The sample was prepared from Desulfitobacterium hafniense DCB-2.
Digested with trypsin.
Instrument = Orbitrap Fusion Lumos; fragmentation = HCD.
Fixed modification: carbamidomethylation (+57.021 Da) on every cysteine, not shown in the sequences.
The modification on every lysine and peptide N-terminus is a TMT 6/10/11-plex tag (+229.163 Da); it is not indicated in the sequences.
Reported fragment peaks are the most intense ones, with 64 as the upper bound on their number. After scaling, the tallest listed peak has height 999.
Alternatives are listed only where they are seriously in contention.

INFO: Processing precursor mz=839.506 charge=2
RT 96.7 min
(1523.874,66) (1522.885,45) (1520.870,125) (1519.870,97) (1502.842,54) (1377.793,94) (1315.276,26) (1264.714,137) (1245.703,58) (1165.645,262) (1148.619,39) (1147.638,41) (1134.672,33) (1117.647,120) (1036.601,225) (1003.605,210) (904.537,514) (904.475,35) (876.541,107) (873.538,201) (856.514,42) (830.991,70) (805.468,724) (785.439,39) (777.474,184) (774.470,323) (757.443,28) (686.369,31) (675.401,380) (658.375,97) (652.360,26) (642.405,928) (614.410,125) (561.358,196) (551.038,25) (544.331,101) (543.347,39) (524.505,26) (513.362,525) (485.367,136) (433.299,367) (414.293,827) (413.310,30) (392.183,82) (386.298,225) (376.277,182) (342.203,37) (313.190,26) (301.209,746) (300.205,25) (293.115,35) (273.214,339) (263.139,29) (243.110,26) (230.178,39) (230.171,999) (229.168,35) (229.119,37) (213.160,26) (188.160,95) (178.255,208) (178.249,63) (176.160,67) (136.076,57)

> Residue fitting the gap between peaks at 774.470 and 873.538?
The spacing of 99.068 matches valine (V), whose residue mass is 99.068.

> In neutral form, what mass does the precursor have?
First m/z − 1.00728, then × 2: 1676.997 Da.

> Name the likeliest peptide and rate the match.
ALVEYVVNQGK
Chance of being right: 0.99

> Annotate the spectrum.
m/z 376.277: y(1)
m/z 433.299: y(2)
m/z 561.358: y(3)
m/z 675.401: y(4)
m/z 774.470: y(5)
m/z 873.538: y(6)
m/z 1036.601: y(7)
m/z 1165.645: y(8)
m/z 1264.714: y(9)
m/z 1377.793: y(10)
m/z 301.209: b(1)
m/z 414.293: b(2)
m/z 513.362: b(3)
m/z 642.405: b(4)
m/z 805.468: b(5)
m/z 904.537: b(6)
m/z 1003.605: b(7)
m/z 1117.647: b(8)
m/z 1245.703: b(9)
m/z 543.347: y(3)-H2O
m/z 544.331: y(3)-NH3
m/z 658.375: y(4)-NH3
m/z 757.443: y(5)-NH3
m/z 856.514: y(6)-NH3
m/z 1147.638: y(8)-H2O
m/z 1148.619: y(8)-NH3
m/z 273.214: a(1)
m/z 386.298: a(2)
m/z 485.367: a(3)
m/z 614.410: a(4)
m/z 777.474: a(5)
m/z 876.541: a(6)
m/z 830.991: parent-NH3²⁺
m/z 213.160: int(LV)
m/z 229.119: int(VE)
m/z 243.110: int(NQ)
m/z 263.139: int(YV)
m/z 293.115: int(EY)
m/z 313.190: int(VVN)
m/z 342.203: int(LVE)
m/z 392.183: int(VEY)
m/z 136.076: immonium Y
m/z 230.171: intact tag